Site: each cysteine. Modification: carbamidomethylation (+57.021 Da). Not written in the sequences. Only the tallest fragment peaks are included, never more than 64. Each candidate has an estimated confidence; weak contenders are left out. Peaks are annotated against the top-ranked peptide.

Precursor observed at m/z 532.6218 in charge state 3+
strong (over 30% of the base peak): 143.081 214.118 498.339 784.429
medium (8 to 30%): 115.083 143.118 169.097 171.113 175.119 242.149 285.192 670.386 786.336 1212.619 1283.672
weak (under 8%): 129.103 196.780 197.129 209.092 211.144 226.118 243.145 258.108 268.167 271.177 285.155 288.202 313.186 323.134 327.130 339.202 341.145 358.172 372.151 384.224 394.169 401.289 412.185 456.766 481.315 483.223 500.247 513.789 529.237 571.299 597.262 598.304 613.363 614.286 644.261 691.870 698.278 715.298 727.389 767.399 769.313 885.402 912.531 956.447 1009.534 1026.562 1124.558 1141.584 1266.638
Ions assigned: 175.119 is y1 +R, 288.202 is y2 +L, 401.289 is y3 +I, 498.339 is y4 +P, 613.363 is y5 +D, 670.386 is y6 +G, 784.429 is y7 +N, 912.531 is y8 +K, 456.766 is y8++, 1026.562 is y9 +N, 513.789 is y9++, 1141.584 is y10 +D, 571.299 is y10++, 1212.619 is y11 +A, 1283.672 is y12 +A, 691.870 is y13++ +V, 727.389 is y14++ +A, 143.081 is b2 +AA, 214.118 is b3 +A, 313.186 is b4 +V, 384.224 is b5 +A, 271.177 is y2-NH3, 481.315 is y4-NH3, 767.399 is y7-NH3, 1009.534 is y9-NH3, 1124.558 is y10-NH3, 598.304 is y11-NH3++, 1266.638 is y12-NH3, 285.192 is a4, 143.118 is int(AV-CO), 171.113 is int(AV), 211.144 is int(PI), 242.149 is int(AAV), 243.145 is int(NK), 258.108 is int(AAD), 358.172 is int(DNK), 372.151 is int(AADN)
What it could be:
1. AAAVAADNKNGDPILR | near certain
PTMs: none
Precursor mass error: +0.5 ppm
Bonds covered: 14 of 15
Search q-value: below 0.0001
Source protein: Uncharacterized protein (SMACR_03438, A0A8S8ZQ99)
Position in protein: 81-96

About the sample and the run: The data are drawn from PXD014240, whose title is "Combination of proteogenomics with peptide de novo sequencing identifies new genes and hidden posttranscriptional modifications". The sample was taken from Sordaria macrospora. Experimental condition: strain: R19027 (wild type); genotype: wild type; genome: PRJNA391581; material: mycelium; time: 7 days; medium: BMM liquid medium; method: trypsin digestion, pH 8. Proteins were subjected to digestion with trypsin.